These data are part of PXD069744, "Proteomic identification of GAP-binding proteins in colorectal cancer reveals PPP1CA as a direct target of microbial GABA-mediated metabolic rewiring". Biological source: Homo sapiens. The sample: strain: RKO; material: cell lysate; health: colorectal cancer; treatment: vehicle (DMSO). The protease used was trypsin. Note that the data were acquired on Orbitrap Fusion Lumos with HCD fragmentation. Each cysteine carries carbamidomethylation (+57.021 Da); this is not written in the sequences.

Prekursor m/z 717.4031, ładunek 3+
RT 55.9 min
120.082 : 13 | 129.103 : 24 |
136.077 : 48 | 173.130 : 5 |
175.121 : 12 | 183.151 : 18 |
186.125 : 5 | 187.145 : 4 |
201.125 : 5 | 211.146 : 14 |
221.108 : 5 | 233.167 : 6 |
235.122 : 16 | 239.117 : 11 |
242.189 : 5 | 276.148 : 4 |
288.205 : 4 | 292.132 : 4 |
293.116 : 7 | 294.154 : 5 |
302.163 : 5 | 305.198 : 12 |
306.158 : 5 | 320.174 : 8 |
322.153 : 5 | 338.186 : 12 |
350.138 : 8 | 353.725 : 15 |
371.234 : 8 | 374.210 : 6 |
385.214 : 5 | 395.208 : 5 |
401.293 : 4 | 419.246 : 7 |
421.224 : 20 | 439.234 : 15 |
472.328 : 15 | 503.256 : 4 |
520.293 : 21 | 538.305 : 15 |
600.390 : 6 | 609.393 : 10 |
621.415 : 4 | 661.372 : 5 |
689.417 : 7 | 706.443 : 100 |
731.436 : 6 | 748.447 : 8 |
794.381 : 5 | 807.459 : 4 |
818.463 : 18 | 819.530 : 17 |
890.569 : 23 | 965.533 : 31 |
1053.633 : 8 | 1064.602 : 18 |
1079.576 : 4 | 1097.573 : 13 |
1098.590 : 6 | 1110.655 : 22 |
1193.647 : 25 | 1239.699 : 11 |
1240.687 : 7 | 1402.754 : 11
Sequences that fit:
- VTHTVPIYEGYALPHAILR: 99%
Precursor mass error: +8.9 ppm
Explained intensity: 69%
Backbone bonds with an ion: 16 of 18
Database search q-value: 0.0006
Neutral mass: 2149.187 Da
Fragment ions: {"y6": 706.443, "Y immonium": 136.077, "y8": 890.569, "y10": 1110.655, "b5-H2O": 520.293, "b4-H2O": 421.224, "PI-CO internal": 183.151, "y7": 819.530, "PH internal": 235.122, "y4": 472.328, "y6²⁺": 353.725, "b4": 439.234, "b5": 538.305, "PI internal": 211.146, "b10": 1097.573, "y5²⁺": 305.198, "b3": 338.186, "y1": 175.121, "y11": 1239.699, "TH internal": 239.117, "y12": 1402.754, "y5": 609.393, "b7": 748.447, "y9": 1053.633, "YEG internal": 350.138, "b3-H2O": 320.174, "y6-NH3": 689.417, "ALPH internal": 419.246, "YE internal": 293.116, "PIY internal": 374.210, "PHA internal": 306.158, "b2": 201.125, "a2": 173.130, "y2": 288.205, "y3": 401.293, "GYA internal": 292.132, "PIYE internal": 503.256}